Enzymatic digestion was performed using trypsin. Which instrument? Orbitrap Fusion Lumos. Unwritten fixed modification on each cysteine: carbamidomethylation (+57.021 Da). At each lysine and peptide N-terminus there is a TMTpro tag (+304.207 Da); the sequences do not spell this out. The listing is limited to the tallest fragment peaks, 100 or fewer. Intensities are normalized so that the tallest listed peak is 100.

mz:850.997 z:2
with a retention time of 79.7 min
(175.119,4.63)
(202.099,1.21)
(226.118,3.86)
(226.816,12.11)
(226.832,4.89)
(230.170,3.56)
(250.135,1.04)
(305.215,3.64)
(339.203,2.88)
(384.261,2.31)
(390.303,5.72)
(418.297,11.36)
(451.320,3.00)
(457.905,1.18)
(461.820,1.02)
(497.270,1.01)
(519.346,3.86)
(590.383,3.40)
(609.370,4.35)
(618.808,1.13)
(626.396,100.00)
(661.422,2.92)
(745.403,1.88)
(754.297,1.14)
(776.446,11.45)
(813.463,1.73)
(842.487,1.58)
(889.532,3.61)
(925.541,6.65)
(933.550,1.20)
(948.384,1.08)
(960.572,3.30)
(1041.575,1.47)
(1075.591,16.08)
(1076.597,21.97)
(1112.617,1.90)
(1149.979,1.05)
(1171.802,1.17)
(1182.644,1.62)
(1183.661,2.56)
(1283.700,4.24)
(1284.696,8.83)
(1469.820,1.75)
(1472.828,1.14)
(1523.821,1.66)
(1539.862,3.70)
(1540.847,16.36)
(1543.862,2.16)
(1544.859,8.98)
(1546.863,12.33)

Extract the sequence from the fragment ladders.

Neutral mass 1699.979 Da (precursor m/z 850.997, 2+).

The y-ion series, read from the C-terminus, with a start of 19.018 (water plus a proton):
y1 175.119: +156.101 = R
y(n) 626.396: +451.277 = a stretch of undetermined residues
y(n) 925.541: +299.145 = a gap that fits L/I + W (order open)
y(n) 1182.644: +257.103 = a gap that fits A + W, or C(+57.02) + P, or E + Q (order open)
y(n) 1283.700: +101.056 = T
Last y ion to MH+: 417.29 = L/I with the terminal +304.21

We read the b series from the N-terminus, starting from a proton (1.007):
b1 418.297: +417.290 = L/I with the terminal +304.21
b2 519.346: +101.049 = T
b3 590.383: +71.037 = A
b4 661.422: +71.039 = A
b5 776.446: +115.024 = D
b6 889.532: +113.086 = L/I
b7 960.572: +71.040 = A
b8 1075.591: +115.019 = D

What the steps support is LTAADLAD(451.277 Da)R; they leave the rest open. Each L may be isoleucine.

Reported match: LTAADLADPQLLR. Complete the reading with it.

451.277 Da is PQLL, whose residues add up to 451.279.
The peptide's calculated mass is 1699.979 Da.

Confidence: 99%
What each peak is:
  175.119 y1
  226.118 int(PQ)
  305.215 whole tag
  339.203 int(PQL)
  384.261 y3-NH3
  390.303 a1
  418.297 b1
  519.346 b2
  590.383 b3
  609.370 y5-NH3
  626.396 y5
  661.422 b4
  776.446 b5
  842.487 parent-NH3^2
  889.532 b6
  925.541 y8
  960.572 b7
  1075.591 b8
  1182.644 y11
  1283.700 y12